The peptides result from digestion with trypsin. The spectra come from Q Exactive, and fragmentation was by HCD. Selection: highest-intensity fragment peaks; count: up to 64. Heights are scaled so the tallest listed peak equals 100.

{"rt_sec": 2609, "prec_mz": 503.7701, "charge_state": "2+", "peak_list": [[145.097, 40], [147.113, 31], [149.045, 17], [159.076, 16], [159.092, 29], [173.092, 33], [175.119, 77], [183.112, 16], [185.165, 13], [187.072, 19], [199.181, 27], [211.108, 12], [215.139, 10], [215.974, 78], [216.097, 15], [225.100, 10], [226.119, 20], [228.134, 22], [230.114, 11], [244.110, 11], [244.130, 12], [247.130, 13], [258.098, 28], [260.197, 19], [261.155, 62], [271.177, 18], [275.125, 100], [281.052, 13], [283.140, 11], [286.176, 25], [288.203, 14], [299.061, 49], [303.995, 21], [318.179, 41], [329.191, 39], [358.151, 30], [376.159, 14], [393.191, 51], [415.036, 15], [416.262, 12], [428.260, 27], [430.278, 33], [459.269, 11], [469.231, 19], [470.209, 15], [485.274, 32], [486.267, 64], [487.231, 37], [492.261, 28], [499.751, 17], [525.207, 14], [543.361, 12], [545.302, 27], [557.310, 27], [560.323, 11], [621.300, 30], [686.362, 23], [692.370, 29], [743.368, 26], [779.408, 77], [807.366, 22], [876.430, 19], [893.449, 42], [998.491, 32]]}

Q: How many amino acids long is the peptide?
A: 8 amino acid residues.

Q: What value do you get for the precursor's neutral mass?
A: It is 1005.526 Da, since (m/z − 1.00728) × 2 gives that value.

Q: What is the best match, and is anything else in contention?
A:
1. INSFEQIR: 99%

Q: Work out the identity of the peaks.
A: 779.41: y(6) | 175.12: y(1) | 893.45: y(7) | 692.37: y(5) | 545.30: y(4) | 228.13: b(2) | 271.18: y(2)-NH3 | 288.20: y(2) | 416.26: y(3) | 211.11: b(2)-NH3

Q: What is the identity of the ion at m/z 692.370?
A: The peak at m/z 692.370 is the ion y(5), which here means the last 5 residues (FEQIR), charge 1+.

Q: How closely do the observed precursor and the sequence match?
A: The theoretical value, m/z 503.7694, yields a relative error of +1.3 ppm.